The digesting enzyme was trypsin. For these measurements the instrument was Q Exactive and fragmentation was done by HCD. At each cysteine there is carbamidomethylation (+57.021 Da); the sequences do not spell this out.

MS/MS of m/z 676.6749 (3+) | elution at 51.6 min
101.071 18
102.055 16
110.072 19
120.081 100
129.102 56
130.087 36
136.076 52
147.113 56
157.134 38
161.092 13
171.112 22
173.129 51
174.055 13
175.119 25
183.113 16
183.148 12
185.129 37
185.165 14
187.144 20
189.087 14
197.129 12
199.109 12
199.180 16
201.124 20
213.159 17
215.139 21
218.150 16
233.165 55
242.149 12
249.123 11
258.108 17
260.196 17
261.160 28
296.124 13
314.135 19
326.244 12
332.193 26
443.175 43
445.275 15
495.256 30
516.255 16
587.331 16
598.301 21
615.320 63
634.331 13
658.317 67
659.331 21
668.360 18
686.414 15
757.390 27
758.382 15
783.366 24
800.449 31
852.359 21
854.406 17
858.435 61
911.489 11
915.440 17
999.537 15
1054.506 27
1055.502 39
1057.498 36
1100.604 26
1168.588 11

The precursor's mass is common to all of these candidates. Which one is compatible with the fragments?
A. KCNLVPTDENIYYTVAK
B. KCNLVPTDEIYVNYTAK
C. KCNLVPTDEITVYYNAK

C.

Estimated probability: 0.99
Peak identities:
| m/z | ion |
|---|---|
| 102.055 | imm E |
| 129.102 | y1-H2O |
| 130.087 | y1-NH3 |
| 136.076 | imm Y |
| 147.113 | y1 |
| 201.124 | y2-NH3 |
| 218.150 | y2 |
| 296.124 | int. PTD-H2O |
| 314.135 | int. PTD |
| 332.193 | y3 |
| 443.175 | int. PTDE |
| 495.256 | y4 |
| 516.255 | b4 |
| 587.331 | a5 |
| 598.301 | b5-NH3 |
| 615.320 | b5 |
| 658.317 | y5 |
| 757.390 | y6 |
| 758.382 | b13-H2O 2+ |
| 858.435 | y7 |
| 1057.498 | b9 |